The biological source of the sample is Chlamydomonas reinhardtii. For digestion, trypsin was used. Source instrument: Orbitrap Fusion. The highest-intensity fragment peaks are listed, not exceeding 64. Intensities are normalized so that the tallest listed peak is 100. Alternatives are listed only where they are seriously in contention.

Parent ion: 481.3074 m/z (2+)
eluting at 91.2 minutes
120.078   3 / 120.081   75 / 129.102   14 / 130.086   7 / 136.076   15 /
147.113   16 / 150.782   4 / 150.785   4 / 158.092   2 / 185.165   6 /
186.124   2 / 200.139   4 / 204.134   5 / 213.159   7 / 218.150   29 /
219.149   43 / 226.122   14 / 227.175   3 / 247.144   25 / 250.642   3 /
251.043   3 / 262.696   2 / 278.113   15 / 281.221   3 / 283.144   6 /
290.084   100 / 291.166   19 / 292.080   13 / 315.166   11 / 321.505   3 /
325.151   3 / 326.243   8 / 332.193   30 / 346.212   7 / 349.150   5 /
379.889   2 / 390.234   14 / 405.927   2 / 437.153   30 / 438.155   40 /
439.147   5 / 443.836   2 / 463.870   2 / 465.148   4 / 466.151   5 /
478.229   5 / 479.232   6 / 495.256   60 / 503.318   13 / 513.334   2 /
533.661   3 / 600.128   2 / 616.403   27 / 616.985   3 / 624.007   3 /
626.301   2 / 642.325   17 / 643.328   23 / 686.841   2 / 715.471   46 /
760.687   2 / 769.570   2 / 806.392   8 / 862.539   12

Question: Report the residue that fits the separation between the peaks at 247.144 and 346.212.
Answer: Observed 99.068, residue mass 99.068, matched to valine (V).

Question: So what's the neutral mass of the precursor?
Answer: M = (m/z − 1.00728) × 2 = 960.600 Da.

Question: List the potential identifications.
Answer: VFVLLVSGK - 99%

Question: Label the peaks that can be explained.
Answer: 147.11 y1 | 204.13 y2 | 291.17 y3 | 390.23 y4 | 503.32 y5 | 616.40 y6 | 715.47 y7 | 862.54 y8 | 247.14 b2 | 346.21 b3 | 129.10 y1-H2O | 130.09 y1-NH3 | 186.12 y2-H2O | 219.15 a2 | 326.24 int. VLL | 120.08 imm(F)